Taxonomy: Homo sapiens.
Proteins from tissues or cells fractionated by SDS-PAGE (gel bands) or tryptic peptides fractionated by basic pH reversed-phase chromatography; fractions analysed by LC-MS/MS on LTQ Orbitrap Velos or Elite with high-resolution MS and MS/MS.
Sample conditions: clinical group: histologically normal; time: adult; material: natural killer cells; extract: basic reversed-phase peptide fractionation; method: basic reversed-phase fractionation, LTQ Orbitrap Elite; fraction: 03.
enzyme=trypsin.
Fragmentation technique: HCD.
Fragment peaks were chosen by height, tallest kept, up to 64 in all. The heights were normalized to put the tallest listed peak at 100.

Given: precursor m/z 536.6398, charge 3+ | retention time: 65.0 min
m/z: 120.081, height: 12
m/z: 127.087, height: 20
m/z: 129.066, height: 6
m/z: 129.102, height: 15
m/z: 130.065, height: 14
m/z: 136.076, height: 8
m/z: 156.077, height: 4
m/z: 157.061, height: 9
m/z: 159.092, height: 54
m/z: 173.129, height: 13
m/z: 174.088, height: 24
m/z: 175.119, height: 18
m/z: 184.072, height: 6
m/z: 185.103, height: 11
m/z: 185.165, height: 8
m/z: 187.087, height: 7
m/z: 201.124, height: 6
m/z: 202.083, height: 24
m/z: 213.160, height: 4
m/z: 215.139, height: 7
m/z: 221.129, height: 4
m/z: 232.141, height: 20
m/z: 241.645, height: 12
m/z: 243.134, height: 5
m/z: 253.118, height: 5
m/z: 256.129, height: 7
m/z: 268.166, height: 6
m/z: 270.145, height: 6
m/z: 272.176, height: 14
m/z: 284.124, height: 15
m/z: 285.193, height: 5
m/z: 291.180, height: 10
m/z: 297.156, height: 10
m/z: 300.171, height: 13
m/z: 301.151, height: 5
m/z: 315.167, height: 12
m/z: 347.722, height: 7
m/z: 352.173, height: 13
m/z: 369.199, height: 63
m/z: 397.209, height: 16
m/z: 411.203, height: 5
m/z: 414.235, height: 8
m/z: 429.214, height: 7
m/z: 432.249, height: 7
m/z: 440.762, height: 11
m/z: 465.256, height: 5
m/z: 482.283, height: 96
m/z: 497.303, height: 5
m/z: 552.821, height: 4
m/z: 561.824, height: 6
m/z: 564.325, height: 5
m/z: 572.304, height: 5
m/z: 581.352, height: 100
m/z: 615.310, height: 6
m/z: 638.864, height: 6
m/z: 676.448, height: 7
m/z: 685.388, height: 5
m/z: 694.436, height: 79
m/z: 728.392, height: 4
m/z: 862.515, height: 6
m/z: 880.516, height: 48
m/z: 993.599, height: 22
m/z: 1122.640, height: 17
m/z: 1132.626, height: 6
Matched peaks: 175.119 (y1 +R) | 232.141 (y2 +G) | 369.199 (y3 +H) | 185.103 (y3 2+) | 482.283 (y4 +I) | 241.645 (y4 2+) | 581.352 (y5 +V) | 291.180 (y5 2+) | 694.436 (y6 +L) | 347.722 (y6 2+) | 880.516 (y7 +W) | 440.762 (y7 2+) | 993.599 (y8 +L) | 497.303 (y8 2+) | 1122.640 (y9 +E) | 561.824 (y9 2+) | 202.083 (b2 +NS) | 315.167 (b3 +L) | 615.310 (b5 +K(+43.01)E) | 728.392 (b6 +L) | 352.173 (y3-NH3) | 465.256 (y4-NH3) | 564.325 (y5-NH3) | 432.249 (y7-NH3 2+) | 552.821 (y9-H2O 2+) | 638.864 (y10-NH3 2+) | 184.072 (b2-H2O) | 297.156 (b3-H2O) | 174.088 (a2) | 173.129 (internal SL-CO) | 185.165 (internal LV-CO) | 201.124 (internal SL) | 213.160 (internal LV) | 215.139 (internal EL-CO) | 243.134 (internal EL) | 272.176 (internal LW-CO) | 285.193 (internal LK(+43.01)) | 300.171 (internal LW) | 301.151 (internal K(+43.01)E) | 411.203 (internal ELW-H2O) | 414.235 (internal LK(+43.01)E) | 429.214 (internal ELW) | 159.092 (immonium W)
Rank 1: NSLK(+43.01)ELWLVIHGR - 0.60 or (+43.01)-NSLKELWLVIHGR - 0.40
The peaks do not settle the modification site.
Protein's organism: Homo sapiens
Measured neutral mass: 1606.898 Da